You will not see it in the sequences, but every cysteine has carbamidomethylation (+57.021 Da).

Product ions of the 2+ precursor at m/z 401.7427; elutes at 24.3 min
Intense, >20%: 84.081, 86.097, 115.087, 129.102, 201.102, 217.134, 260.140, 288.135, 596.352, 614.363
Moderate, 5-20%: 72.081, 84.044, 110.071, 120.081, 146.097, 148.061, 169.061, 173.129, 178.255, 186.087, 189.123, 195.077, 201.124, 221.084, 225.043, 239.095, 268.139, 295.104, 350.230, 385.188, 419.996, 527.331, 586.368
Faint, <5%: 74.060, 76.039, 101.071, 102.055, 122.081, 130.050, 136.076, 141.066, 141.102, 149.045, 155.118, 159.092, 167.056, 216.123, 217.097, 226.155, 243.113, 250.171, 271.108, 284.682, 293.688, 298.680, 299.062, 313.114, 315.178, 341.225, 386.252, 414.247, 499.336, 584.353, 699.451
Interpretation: TGRVLSIG (confidence 99%)
Molecular formula: C34H63N11O11
Calculated monoisotopic mass: 801.4709 Da
Intensity explained: 36%
Taxon: Homo sapiens
Specificity: one end was not made by the enzyme
Order taken from the database: T1-R3
Assignments: y1 (76.039), y2 (189.123), b3 (315.178), b4 (414.247), b5 (527.331), b6 (614.363), b2-H2O (141.066), b6-H2O (596.352), b6-H2O^2 (298.680), a1 (74.060), a4 (386.252), a5 (499.336), a6 (586.368), Imm-V (72.081), Imm-L/I (86.097)

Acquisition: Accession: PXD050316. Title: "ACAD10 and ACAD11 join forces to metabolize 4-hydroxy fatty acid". The sample derives from Homo sapiens. Sample conditions: material: cell lysate affinity pull-down; extract: anti-HA pull-down. Digestion: Glu-C. Precursors were fragmented using HCD; instrument: Orbitrap Fusion Lumos.